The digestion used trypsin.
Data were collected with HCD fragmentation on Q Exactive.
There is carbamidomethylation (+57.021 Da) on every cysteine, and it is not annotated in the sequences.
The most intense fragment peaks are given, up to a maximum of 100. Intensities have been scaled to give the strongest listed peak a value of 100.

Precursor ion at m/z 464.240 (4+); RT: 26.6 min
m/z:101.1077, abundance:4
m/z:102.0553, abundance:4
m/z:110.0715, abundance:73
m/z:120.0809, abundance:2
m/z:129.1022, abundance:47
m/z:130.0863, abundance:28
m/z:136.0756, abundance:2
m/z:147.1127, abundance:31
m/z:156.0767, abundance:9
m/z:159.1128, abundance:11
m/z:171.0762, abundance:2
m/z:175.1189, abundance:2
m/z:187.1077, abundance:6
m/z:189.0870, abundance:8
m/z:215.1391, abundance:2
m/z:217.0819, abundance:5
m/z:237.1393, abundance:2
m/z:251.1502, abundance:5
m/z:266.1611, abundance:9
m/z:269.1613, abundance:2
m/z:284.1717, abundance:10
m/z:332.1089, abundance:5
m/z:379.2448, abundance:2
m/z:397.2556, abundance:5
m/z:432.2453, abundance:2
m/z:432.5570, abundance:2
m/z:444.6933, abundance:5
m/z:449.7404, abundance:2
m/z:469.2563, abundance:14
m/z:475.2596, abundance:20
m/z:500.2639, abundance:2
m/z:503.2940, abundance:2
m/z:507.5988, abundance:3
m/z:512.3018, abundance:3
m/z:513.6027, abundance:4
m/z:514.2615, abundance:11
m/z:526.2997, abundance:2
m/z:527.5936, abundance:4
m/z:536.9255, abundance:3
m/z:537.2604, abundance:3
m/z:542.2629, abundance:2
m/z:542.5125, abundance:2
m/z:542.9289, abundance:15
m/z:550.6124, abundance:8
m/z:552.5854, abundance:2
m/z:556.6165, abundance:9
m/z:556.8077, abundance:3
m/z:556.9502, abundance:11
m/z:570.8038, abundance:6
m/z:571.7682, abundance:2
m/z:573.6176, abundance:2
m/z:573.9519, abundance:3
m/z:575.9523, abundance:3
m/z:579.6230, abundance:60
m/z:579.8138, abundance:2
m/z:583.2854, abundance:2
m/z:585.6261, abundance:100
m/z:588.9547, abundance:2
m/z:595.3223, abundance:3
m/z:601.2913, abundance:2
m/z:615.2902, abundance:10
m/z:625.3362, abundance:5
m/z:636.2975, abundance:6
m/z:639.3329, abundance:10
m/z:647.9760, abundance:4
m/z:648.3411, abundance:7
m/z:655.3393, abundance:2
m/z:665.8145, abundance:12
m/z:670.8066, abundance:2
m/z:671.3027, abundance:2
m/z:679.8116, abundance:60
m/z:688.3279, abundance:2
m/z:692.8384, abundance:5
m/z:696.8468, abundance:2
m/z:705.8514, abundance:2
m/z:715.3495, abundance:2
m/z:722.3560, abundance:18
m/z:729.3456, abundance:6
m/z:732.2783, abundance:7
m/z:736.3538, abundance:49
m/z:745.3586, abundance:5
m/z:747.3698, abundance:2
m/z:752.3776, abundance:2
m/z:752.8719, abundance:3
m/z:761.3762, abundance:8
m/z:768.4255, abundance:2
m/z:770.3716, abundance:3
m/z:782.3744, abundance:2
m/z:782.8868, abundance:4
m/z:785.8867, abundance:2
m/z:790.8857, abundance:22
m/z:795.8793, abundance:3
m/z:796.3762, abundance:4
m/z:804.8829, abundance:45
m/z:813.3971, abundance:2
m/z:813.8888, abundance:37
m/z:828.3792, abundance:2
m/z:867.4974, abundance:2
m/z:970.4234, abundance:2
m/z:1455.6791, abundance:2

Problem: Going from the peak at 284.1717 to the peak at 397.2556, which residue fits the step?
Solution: The peaks are 113.0839 apart, matching leucine or isoleucine (L/I) with residue mass 113.0841.

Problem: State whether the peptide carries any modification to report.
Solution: No.

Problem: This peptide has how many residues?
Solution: Its length is 15 residues.

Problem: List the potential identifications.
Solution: VSEDERDRVLEELHK
Probability: 0.99

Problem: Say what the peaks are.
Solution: 147.11 (y1) | 284.17 (y2) | 397.26 (y3) | 526.30 (y4) | 655.34 (y5) | 768.43 (y6) | 867.50 (y7) | 512.30 (y8++) | 432.25 (y10+++) | 475.26 (y11+++) | 513.60 (y12+++) | 556.62 (y13+++) | 585.63 (y14+++) | 187.11 (b2) | 729.35 (b12++) | 785.89 (b13++) | 129.10 (y1-H2O) | 130.09 (y1-NH3) | 266.16 (y2-H2O) | 379.24 (y3-H2O) | 503.29 (y8-H2O++) | 970.42 (b8-NH3) | 159.11 (a2) | 332.11 (int. SED) | 101.11 (K immonium) | 102.06 (E immonium) | 110.07 (H immonium) | 556.95 (y13+++ iso1)